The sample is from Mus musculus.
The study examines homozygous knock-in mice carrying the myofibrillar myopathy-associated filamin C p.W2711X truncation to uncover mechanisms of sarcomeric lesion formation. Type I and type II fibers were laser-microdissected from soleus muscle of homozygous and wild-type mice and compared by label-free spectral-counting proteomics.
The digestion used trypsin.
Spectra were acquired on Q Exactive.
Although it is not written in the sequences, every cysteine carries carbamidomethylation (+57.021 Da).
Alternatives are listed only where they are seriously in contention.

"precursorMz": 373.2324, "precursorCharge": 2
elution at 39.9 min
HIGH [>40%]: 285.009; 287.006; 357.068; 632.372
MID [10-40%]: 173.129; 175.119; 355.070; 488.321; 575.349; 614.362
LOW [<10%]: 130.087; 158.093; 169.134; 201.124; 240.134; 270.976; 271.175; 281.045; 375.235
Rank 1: LGSLSLR
Conf.: near certain, 99%
Modifications: none | Calculated monoisotopic mass: 744.4494 Da | Mass error: +1.2 ppm | Share of listed intensity explained: 50% | Bonds covered: 5 of 6 | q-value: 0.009 | Order not shown by the fragments: S5-L6
Fragment ions: 632.37 (y(6)+); 575.35 (y(5)+); 175.12 (y(1)+); 614.36 (y(6)-H2O+); 488.32 (y(4)+); 173.13 (internal SL-CO); 375.24 (y(3)+); 158.09 (y(1)-NH3+); 201.12 (internal SL); 240.13 (b(3)-H2O+); 271.18 (y(2)-NH3+)